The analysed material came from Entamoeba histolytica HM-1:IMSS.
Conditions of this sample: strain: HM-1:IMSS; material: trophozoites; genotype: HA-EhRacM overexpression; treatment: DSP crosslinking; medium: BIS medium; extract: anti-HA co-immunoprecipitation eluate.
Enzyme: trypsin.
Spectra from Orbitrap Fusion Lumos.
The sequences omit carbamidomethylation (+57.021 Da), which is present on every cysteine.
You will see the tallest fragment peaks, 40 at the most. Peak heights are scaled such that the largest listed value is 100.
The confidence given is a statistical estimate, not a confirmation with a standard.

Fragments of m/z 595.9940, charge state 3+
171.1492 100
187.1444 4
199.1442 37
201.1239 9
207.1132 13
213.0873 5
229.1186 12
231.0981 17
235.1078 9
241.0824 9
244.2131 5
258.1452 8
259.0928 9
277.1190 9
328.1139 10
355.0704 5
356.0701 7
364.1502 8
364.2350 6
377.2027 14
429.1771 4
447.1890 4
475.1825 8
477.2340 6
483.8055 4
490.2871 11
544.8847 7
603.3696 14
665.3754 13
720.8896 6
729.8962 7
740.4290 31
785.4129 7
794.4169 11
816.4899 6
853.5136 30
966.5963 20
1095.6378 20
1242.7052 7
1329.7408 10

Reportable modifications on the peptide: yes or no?
Negative.

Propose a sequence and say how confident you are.
VVEESFEIIHLLTEK
Est. probability: 99%

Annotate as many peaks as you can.
377.2027 -> y3, 490.2871 -> y4, 603.3696 -> y5, 740.4290 -> y6, 853.5136 -> y7, 966.5963 -> y8, 483.8055 -> y8^2+, 1095.6378 -> y9, 1242.7052 -> y10, 1329.7408 -> y11, 665.3754 -> y11^2+, 729.8962 -> y12^2+, 794.4169 -> y13^2+, 199.1442 -> b2, 258.1452 -> y2-H2O, 720.8896 -> y12-H2O^2+, 785.4129 -> y13-H2O^2+, 171.1492 -> a2, 201.1239 -> internal-VE-CO, 207.1132 -> internal-SF-CO, 213.0873 -> internal-TE-H2O, 229.1186 -> internal-VE, 231.0981 -> internal-TE, 235.1078 -> internal-SF, 241.0824 -> internal-EE-H2O, 259.0928 -> internal-EE, 277.1190 -> internal-FE, 364.1502 -> internal-ESF, 364.2350 -> internal-IIH, 477.2340 -> internal-SFEI